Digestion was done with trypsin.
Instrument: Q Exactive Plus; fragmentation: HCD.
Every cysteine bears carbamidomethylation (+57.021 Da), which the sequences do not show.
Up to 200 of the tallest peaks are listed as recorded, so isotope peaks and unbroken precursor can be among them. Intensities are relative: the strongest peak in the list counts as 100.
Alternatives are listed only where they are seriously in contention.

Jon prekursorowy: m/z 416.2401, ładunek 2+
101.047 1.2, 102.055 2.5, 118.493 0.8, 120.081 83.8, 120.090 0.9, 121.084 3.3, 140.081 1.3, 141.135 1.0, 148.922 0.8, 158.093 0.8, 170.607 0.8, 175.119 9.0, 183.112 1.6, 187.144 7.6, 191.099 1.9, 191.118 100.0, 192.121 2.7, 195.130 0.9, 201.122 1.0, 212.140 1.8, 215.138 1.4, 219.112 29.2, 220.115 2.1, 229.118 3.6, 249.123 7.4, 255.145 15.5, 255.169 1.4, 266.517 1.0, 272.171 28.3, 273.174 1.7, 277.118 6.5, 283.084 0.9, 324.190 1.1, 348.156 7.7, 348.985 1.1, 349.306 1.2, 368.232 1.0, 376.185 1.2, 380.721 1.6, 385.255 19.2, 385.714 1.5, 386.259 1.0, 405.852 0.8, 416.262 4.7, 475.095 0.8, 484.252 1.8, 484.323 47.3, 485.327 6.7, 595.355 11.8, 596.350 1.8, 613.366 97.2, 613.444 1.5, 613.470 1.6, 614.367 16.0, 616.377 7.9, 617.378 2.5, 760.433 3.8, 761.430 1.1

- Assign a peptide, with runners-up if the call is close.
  {"AFEVIPR": "99%"}

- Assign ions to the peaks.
  102.055: imm(E), 120.081: imm(F), 121.084: imm(F) iso1, 158.093: y1-NH3, 175.119: y1, 191.118: a2, 192.121: a2 iso1, 201.122: int EV-CO, 219.112: b2, 220.115: b2 iso1, 229.118: int EV, 249.123: int FE-CO, 255.145: y2-NH3, 272.171: y2, 273.174: y2 iso1, 277.118: int FE, 348.156: b3, 368.232: y3-NH3, 376.185: int FEV, 380.721: y6^2, 385.255: y3, 386.259: y3 iso1, 484.323: y4, 485.327: y4 iso1, 595.355: y5-H2O, 613.366: y5, 614.367: y5 iso1, 760.433: y6, 761.430: y6 iso1